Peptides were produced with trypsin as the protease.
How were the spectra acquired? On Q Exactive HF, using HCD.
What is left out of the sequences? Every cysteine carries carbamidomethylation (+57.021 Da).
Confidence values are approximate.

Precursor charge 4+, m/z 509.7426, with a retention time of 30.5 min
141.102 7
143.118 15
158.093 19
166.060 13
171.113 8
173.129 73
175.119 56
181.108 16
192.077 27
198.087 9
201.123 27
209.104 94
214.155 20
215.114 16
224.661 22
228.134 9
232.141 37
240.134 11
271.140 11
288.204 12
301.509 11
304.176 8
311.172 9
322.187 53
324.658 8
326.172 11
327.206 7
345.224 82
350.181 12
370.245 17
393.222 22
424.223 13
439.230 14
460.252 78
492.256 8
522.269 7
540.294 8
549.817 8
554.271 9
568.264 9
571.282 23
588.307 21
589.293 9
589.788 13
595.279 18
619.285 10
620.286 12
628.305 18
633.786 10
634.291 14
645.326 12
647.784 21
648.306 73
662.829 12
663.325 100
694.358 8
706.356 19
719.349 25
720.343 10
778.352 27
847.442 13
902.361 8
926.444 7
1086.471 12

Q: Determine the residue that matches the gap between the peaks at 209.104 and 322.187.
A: The match is leucine or isoleucine (L/I): gap 113.083, residue mass 113.084.

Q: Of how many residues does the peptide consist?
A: Residues: 19.

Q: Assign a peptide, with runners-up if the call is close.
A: AHLAFSSGPHECPGQDIGR 0.99

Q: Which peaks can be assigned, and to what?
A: y1 at 175.119, y2 at 232.141, y3 at 345.224, y4 at 460.252, y5 at 588.307, y6 at 645.326, b2 at 209.104, b3 at 322.187, b4 at 393.222, b5 at 540.294, b12++ at 647.784, y1-NH3 at 158.093, y2-NH3 at 215.114, y5-NH3 at 571.282, y6-NH3 at 628.305, b3-H2O at 304.176, a2 at 181.108, internal-IG-CO at 143.118, internal-IG at 171.113

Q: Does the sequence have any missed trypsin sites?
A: There are none.

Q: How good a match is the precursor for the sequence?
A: Error +4.1 ppm vs. calculated m/z 509.7405.